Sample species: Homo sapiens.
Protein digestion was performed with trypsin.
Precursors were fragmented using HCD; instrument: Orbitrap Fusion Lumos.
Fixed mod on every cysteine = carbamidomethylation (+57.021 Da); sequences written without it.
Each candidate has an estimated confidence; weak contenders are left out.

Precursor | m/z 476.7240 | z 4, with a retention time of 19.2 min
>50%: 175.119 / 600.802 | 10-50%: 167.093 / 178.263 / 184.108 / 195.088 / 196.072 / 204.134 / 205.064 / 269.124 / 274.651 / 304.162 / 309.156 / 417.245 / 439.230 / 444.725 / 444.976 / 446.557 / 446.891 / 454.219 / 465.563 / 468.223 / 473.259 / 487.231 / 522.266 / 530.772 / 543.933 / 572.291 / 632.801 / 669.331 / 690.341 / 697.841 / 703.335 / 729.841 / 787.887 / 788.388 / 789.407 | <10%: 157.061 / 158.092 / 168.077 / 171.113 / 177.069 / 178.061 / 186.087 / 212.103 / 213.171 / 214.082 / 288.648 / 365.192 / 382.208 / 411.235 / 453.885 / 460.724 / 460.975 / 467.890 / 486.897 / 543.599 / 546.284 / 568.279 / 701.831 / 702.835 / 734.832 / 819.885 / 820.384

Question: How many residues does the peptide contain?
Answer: Residues: 18.

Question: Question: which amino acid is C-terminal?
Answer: Arginine, i.e. R.

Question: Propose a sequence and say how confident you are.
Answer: M(+15.99)GAGLGHGM(+15.99)DRVGSEIER
Chance of being right: 99%

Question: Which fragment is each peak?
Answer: y1-17 = 158.092, y1 = 175.119, a2 = 177.069, internal GAG = 186.087, b2 = 205.064, b3-64 = 212.103, b4-64 = 269.124, y2 = 304.162, internal GLGH = 365.192, b5-64 = 382.208, y3 = 417.245, b6-64 = 439.230, prec-64(4+) = 460.724, prec-64(4+)+i = 460.975, y12(3+) = 467.890, y12(3+)+i = 468.223, y8(2+) = 473.259, y13(3+) = 486.897, y9(2+) = 530.772, y15(3+) = 543.599, y15(3+)+i = 543.933, y4 = 546.284, y11-64(2+) = 600.802, y11(2+) = 632.801, y6 = 690.341, y13-64(2+) = 697.841, y13(2+) = 729.841, y7 = 789.407